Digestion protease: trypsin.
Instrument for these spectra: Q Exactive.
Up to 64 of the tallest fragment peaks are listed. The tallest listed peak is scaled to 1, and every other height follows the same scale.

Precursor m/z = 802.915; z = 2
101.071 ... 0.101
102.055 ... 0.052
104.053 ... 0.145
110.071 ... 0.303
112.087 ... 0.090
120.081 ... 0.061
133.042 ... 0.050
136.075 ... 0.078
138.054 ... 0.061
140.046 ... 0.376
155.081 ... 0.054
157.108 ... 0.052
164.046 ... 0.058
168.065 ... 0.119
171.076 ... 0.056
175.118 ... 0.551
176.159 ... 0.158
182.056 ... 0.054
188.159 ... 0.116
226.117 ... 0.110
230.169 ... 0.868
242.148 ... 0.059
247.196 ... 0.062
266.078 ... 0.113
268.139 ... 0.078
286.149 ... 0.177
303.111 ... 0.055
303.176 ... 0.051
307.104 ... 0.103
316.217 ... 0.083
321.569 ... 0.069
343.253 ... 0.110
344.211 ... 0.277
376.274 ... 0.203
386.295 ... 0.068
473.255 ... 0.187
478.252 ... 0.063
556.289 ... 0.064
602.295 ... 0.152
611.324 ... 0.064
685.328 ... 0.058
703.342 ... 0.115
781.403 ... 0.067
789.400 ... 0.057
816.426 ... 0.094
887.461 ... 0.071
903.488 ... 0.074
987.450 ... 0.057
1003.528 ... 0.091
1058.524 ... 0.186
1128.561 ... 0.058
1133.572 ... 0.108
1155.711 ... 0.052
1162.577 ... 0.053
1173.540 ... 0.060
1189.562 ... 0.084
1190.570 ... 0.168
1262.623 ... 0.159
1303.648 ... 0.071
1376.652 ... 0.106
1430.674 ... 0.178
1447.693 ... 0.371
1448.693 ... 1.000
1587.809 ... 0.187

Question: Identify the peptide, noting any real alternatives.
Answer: [TMT6plex]-NEETLANGMIQR (confidence 99%)

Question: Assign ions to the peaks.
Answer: tag ion at 230.169, y1+ at 175.118, b1+ at 344.211, b2+ at 473.255, b8+ at 1058.524, y2-NH3+ at 286.149, b3+ at 602.295, imm. M at 104.053, b4+ at 703.342, imm. Q at 101.071, b5+ at 816.426, y9+ at 1003.528, imm. R-NH3 at 112.087, b9+ at 1189.562, a1+ at 316.217, b6+ at 887.461, b4-H2O+ at 685.328, y7+ at 789.400, int(NGM) at 303.111, y1-H2O+ at 157.108, imm. E at 102.055, y2+ at 303.176

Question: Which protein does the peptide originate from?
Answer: Bacterial bifunctional deaminase-reductase C-terminal domain-containing protein (NEMVEDRAFT_v1g202366, A7RUJ1), residues 160 to 171.

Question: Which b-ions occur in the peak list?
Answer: b1, b2, b3, b4, b5, b6, b8 and b9.